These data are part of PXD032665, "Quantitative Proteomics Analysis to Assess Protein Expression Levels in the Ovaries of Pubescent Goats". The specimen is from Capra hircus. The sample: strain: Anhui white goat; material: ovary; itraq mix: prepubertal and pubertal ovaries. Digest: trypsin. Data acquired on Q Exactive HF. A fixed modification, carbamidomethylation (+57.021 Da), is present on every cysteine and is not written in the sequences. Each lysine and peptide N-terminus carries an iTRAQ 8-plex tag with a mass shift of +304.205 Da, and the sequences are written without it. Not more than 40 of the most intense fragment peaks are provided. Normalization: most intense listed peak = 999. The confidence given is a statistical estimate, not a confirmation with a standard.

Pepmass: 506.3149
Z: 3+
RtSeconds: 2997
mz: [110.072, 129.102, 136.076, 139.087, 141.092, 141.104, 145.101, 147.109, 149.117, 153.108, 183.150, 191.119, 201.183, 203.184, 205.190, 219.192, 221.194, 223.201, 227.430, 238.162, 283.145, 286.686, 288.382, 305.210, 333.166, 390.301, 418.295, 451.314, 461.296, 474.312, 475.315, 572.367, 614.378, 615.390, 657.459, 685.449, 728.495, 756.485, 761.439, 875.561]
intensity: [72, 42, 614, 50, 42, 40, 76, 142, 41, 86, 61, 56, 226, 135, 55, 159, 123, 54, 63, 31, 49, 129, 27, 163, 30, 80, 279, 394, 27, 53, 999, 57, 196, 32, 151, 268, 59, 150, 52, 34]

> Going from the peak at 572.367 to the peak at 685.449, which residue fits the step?
The gap is 113.082, which matches leucine or isoleucine (L/I), residue mass 113.084.

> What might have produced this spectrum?
LGPLAFYK
Chance of being right: 0.99

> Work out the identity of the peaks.
b2 at 475.315; imm. Y at 136.076; y1 at 451.314; b1 at 418.295; b4 at 685.449; y2 at 614.378; cleaved tag at 305.210; a4 at 657.459; b5 at 756.485; a1 at 390.301; a5 at 728.495; b3 at 572.367; y3 at 761.439

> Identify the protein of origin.
Mitochondrial dicarboxylate carrier (SLC25A10, A0A452EMB9), residues 247 to 254.

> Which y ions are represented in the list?
y1, y2 and y3.

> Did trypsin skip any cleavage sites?
None were missed.